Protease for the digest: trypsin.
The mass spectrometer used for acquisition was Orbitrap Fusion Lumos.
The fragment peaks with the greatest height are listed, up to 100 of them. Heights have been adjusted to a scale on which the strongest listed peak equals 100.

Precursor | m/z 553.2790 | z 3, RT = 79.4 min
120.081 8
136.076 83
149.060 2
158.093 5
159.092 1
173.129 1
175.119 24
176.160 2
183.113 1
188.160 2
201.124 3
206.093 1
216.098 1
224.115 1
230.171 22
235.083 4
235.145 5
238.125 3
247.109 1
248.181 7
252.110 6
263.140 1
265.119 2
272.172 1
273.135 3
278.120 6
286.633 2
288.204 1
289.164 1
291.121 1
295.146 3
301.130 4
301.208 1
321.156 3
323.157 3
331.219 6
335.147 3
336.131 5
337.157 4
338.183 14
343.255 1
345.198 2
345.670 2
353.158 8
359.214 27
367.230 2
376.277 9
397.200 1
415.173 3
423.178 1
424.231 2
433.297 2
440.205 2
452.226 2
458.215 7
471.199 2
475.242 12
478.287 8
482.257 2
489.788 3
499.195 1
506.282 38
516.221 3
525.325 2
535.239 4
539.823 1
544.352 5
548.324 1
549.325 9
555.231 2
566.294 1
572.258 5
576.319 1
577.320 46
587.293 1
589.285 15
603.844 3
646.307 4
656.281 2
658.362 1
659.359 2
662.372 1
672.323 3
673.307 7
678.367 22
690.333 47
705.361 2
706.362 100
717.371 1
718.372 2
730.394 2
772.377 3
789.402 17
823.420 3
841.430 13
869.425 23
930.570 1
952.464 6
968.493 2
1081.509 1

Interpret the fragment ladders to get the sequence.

The precursor ion at m/z 553.2790 carries charge 3+, so its neutral mass is 1656.815 Da.

From the C-terminus, the y series, with water plus one proton (19.018) as its origin:
y1 175.119: +156.101 = R
y2 338.183: +163.064 = Y
y3 475.242: +137.059 = H
y4 589.285: +114.043 = N
y5 690.333: +101.048 = T
y6 789.402: +99.069 = V
y7 952.464: +163.062 = Y
y8 1081.509: +129.045 = E
Difference between MH+ and the last y ion: 576.31 = residues not identified by this step

b series from the N-terminal end, starting value H+ (1.007):
b1 359.214: +358.207 = E with the terminal +229.16
b2 506.282: +147.068 = F
b3 577.320: +71.038 = A
b4 706.362: +129.042 = E
b5 869.425: +163.063 = Y
b6 968.493: +99.068 = V

The spectrum matches [TMT6plex]-EFAEYVTNHYR, whose calculated mass is 1656.810 Da.

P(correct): 0.99
Interpreted peaks:
* 120.081 = F immonium
* 136.076 = Y immonium
* 158.093 = y1-NH3
* 173.129 = VT-CO internal
* 175.119 = y1
* 183.113 = VT-H2O internal
* 201.124 = VT internal
* 216.098 = TN internal
* 224.115 = NH-CO internal
* 230.171 = whole tag
* 235.145 = YV-CO internal
* 238.125 = y3++
* 252.110 = NH internal
* 263.140 = YV internal
* 273.135 = HY-CO internal
* 286.633 = y4-NH3++
* 295.146 = y4++
* 301.130 = HY internal
* 321.156 = y2-NH3
* 331.219 = a1
* 335.147 = TNH-H2O internal
* 337.157 = y5-NH3++
* 338.183 = y2
* 345.670 = y5++
* 353.158 = TNH internal
* 359.214 = b1
* 415.173 = NHY internal
* 452.226 = VTNH internal
* 458.215 = y3-NH3
* 475.242 = y3
* 478.287 = a2
* 506.282 = b2
* 516.221 = TNHY internal
* 549.325 = a3
* 572.258 = y4-NH3
* 577.320 = b3
* 589.285 = y4
* 672.323 = y5-H2O
* 673.307 = y5-NH3
* 678.367 = a4
* 690.333 = y5
* 706.362 = b4
* 772.377 = y6-NH3
* 789.402 = y6
* 841.430 = a5
* 869.425 = b5
* 952.464 = y7
* 968.493 = b6
* 1081.509 = y8